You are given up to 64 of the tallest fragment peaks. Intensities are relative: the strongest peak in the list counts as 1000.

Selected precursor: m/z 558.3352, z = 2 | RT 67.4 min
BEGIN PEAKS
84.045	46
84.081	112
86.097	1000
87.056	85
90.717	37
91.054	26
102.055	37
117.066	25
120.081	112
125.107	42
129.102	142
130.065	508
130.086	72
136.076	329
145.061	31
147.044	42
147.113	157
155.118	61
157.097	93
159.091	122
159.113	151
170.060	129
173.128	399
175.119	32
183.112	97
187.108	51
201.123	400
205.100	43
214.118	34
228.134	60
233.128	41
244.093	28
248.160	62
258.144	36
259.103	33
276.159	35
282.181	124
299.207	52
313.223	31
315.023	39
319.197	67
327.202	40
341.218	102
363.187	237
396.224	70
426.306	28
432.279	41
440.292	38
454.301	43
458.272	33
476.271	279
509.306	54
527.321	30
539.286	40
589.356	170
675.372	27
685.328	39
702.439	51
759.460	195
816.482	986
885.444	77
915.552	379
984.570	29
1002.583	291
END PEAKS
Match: LSVGGLILSEK, 0.99
PTMs: none
Molecular formula: C50H90N12O16
Calculated mass: 1114.6598 Da
Error: -3.5 ppm
Bond coverage: 10 of 10
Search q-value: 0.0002
Species: Segatella baroniae
Peak assignments:
BEGIN PEAKS
84.045	46 [imm(E-H2O)]
84.081	112 [imm(K-NH3)]
86.097	1000 [imm(L/I)]
87.056	85 [none]
90.717	37 [none]
91.054	26 [none]
102.055	37 [imm(E)]
117.066	25 [none]
120.081	112 [none]
125.107	42 [none]
129.102	142 [y1-H2O]
130.065	508 [none]
130.086	72 [y1-NH3]
136.076	329 [none]
145.061	31 [none]
147.044	42 [none]
147.113	157 [y1]
155.118	61 [none]
157.097	93 [int(VG)]
159.091	122 [none]
159.113	151 [int(SV-CO)]
170.060	129 [none]
173.128	399 [a2]
175.119	32 [none]
183.112	97 [b2-H2O]
187.108	51 [int(SV)]
201.123	400 [b2]
205.100	43 [none]
214.118	34 [int(VGG)]
228.134	60 [int(GGL)]
233.128	41 [none]
244.093	28 [none]
248.160	62 [none]
258.144	36 [y2-H2O]
259.103	33 [none]
276.159	35 [y2]
282.181	124 [b3-H2O]
299.207	52 [none]
313.223	31 [none]
315.023	39 [none]
319.197	67 [none]
327.202	40 [int(VGGL)]
341.218	102 [int(GGLI)]
363.187	237 [y3]
396.224	70 [b5-H2O]
426.306	28 [none]
432.279	41 [none]
440.292	38 [none]
454.301	43 [none]
458.272	33 [none]
476.271	279 [y4]
509.306	54 [b6-H2O]
527.321	30 [b6]
539.286	40 [none]
589.356	170 [y5]
675.372	27 [none]
685.328	39 [none]
702.439	51 [y6]
759.460	195 [y7]
816.482	986 [y8]
885.444	77 [none]
915.552	379 [y9]
984.570	29 [y10-H2O]
1002.583	291 [y10]
END PEAKS

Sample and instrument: The material is from Segatella baroniae B14. Protease: trypsin. Mass spectrometer: Q Exactive HF. Fragmentation method: HCD.